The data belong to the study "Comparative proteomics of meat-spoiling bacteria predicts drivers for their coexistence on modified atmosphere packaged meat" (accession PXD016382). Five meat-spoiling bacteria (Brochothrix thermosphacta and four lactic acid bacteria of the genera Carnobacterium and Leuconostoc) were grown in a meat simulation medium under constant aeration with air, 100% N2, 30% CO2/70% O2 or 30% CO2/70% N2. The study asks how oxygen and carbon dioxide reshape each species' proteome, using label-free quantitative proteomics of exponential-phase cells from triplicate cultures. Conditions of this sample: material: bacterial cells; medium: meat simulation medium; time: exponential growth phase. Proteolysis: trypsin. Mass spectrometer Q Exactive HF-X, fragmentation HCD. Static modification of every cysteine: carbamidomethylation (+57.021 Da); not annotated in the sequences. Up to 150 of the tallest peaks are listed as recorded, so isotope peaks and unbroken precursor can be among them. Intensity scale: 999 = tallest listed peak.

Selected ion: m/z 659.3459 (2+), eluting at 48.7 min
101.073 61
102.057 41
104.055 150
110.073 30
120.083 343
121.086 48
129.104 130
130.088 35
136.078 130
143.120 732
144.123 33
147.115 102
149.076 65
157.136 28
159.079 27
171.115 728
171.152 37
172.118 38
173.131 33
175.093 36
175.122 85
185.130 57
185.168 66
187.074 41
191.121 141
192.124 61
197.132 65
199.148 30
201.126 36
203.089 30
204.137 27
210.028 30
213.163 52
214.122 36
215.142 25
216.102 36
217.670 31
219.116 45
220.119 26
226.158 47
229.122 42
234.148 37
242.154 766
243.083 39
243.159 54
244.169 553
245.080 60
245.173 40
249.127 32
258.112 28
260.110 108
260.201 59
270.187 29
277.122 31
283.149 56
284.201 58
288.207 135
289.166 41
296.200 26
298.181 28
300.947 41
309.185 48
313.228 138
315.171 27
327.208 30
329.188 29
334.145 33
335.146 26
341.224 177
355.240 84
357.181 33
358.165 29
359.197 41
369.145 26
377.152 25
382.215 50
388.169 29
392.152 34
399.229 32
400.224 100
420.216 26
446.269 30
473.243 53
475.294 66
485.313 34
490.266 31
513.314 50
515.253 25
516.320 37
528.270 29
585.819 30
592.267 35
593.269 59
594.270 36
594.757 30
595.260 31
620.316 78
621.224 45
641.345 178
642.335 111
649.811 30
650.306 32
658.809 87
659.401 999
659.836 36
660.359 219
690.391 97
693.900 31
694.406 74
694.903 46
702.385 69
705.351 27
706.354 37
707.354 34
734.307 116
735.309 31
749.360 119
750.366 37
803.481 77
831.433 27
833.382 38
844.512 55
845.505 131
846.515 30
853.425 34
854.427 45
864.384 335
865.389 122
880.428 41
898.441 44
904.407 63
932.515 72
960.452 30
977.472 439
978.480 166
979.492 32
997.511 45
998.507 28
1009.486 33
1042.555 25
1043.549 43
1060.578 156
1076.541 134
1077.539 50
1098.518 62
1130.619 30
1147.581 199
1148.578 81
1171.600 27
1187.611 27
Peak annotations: 102.057: Imm-E | 120.083: Imm-F | 121.086: Imm-F iso1 | 129.104: y1-H2O | 130.088: y1-NH3 | 143.120: a2 | 144.123: a2 iso1 | 147.115: y1 | 171.115: b2 | 172.118: b2 iso1 | 185.168: internal VL-CO | 201.126: internal LD-CO | 213.163: internal VL | 226.158: y2-H2O | 229.122: internal LD | 242.154: b3 | 243.159: b3 iso1 | 244.169: y2 | 245.080: internal DE | 245.173: y2 iso1 | 249.127: internal EF-CO | 270.187: internal VAV | 277.122: internal EF | 284.201: internal AVL | 313.228: a4 | 341.224: b4 | 358.165: internal LDE | 359.197: y3 | 377.152: internal FND | 392.152: internal DEF | 399.229: internal AVLD | 473.243: y4 | 620.316: y5 | 749.360: y6 | 750.366: y6 iso1 | 864.384: y7 | 865.389: y7 iso1 | 960.452: y8-NH3 | 977.472: y8 | 978.480: y8 iso1 | 1076.541: y9 | 1077.539: y9 iso1 | 1147.581: y10 | 1148.578: y10 iso1
Proposed peptide: AVAVLDEFNDPK - confident, 99%
Modifications: none
Theoretical neutral mass: 1316.6612 Da
Explained intensity: 50%
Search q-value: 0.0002
Apparently also in the isolation window: MQQELSLSDLR [z=2] - 175.122: y1 | 260.110: b2 | 288.207: y2 | 388.169: b3 | 490.266: y4 | 690.391: y6 | 932.515: y8 | 1060.578: y9